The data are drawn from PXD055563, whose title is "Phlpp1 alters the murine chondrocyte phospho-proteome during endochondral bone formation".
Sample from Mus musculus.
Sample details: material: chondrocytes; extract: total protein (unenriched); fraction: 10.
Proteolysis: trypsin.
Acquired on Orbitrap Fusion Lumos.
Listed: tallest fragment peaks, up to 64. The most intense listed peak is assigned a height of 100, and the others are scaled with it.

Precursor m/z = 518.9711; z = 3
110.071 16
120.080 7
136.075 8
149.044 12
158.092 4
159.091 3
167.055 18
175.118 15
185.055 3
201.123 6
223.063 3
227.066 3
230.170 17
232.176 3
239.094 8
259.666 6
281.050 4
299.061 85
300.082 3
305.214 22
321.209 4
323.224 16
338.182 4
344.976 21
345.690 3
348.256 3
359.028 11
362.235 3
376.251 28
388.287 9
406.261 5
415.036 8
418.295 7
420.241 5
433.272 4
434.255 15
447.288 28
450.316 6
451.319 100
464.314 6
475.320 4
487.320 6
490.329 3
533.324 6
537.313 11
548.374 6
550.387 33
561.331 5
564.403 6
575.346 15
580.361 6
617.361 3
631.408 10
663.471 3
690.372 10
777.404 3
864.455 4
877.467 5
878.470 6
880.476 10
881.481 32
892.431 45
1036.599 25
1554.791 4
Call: [TMTpro]-AAQDSDLVK[TMTpro]
Estimated confidence: 99%
Chemical formula: C55[13C]14H117N13[15N]4O22
Calculated mass: 1553.8910 Da
Error: +0.3 ppm
Explained intensity: 37%
Bonds covered: 8 of 8
From protein: Torsin-1A-interacting protein 1 (Tor1aip1, Q921T2)
Taxon: Mus musculus
Measured neutral mass: 1553.891 Da
What each peak is:
451.319,y1
550.387,y2
663.471,y3
433.272,y5++
376.251,b1
447.288,b2
575.346,b3
690.372,b4
777.404,b5
892.431,b6
348.256,a1
305.214,whole tag